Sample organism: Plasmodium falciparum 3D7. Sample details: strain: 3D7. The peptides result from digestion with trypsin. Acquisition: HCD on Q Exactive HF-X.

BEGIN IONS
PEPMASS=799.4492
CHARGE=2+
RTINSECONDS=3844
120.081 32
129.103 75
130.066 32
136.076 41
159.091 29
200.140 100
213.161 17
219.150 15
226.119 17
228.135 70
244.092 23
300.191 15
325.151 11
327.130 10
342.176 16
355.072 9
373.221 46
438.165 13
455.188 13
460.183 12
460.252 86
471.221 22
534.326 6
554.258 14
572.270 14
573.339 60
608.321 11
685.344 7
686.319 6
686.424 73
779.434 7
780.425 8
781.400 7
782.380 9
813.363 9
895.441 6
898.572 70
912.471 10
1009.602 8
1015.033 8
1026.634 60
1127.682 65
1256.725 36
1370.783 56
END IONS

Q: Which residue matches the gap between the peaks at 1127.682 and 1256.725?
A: The gap equals 129.043 and corresponds to glutamate (E), which has a residue mass of 129.043.

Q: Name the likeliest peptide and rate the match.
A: NLNETQVIILSPTR
ID confidence: confident, 99%

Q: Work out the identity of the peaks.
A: [(373.221, "y3"), (460.252, "y4"), (573.339, "y5"), (686.424, "y6"), (898.572, "y8"), (1026.634, "y9"), (1127.682, "y10"), (1256.725, "y11"), (228.135, "b2"), (342.176, "b3"), (471.221, "b4"), (572.270, "b5"), (1009.602, "y9-NH3"), (325.151, "b3-NH3"), (554.258, "b5-H2O"), (200.140, "a2"), (213.161, "VI internal"), (244.092, "NE internal")]